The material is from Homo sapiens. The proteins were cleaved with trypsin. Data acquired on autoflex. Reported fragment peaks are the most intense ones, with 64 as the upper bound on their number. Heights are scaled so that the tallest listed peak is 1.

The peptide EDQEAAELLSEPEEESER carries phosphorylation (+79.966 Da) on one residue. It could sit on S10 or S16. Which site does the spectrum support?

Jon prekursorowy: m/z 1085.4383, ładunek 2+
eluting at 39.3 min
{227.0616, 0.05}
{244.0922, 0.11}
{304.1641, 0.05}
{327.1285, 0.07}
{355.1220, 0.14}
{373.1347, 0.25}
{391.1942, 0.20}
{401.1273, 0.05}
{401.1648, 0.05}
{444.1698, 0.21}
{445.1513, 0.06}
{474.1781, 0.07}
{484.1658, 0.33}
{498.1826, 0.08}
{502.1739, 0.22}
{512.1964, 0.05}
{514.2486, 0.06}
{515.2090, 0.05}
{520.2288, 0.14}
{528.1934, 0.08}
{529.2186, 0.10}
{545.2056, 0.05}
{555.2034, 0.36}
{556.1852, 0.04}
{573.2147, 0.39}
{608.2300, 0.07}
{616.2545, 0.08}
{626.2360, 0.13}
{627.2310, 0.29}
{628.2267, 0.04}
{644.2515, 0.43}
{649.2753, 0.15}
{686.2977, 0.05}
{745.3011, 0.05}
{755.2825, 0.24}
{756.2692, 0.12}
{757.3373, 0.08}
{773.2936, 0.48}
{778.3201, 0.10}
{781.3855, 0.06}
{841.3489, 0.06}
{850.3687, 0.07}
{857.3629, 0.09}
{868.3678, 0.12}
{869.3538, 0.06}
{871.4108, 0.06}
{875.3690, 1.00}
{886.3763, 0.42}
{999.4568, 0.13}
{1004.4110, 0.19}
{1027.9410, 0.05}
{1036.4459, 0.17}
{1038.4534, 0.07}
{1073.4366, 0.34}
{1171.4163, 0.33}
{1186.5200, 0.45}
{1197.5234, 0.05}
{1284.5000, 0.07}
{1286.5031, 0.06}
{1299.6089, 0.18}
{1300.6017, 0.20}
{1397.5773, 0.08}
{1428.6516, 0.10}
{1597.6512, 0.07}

Judged by y3 at 391.1942, y7 at 875.3690 and y8 at 1004.4110, the fit is to S10 and not to S16. The peptide is EDQEAAELLS(ph)EPEEESER, with the modification on S10.

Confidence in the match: 0.99
Annotated peaks: 244.0922 internal DQ | 304.1641 y2 | 355.1220 b3-H2O | 373.1347 b3 | 391.1942 y3 | 401.1648 internal EAAE | 444.1698 internal DQEA | 484.1658 b4-H2O | 502.1739 b4 | 520.2288 y4 | 555.2034 b5-H2O | 556.1852 b5-NH3 | 573.2147 b5 | 616.2545 a6 | 626.2360 b6-H2O | 627.2310 b6-NH3 | 644.2515 b6 | 649.2753 y5 | 745.3011 a7 | 755.2825 b7-H2O | 756.2692 b7-NH3 | 773.2936 b7 | 778.3201 y6 | 857.3629 y7-H2O | 868.3678 b8-H2O | 869.3538 b8-NH3 | 875.3690 y7 | 886.3763 b8 | 999.4568 b9 | 1004.4110 y8 | 1036.4459 p-H3PO4(2+) | 1073.4366 y9-H3PO4 | 1171.4163 y9 | 1186.5200 y10-H3PO4 | 1197.5234 b11-H3PO4 | 1284.5000 y10 | 1299.6089 y11-H3PO4 | 1300.6017 y11-H3PO4 iso1 | 1397.5773 y11 | 1428.6516 y12-H3PO4 | 1597.6512 y13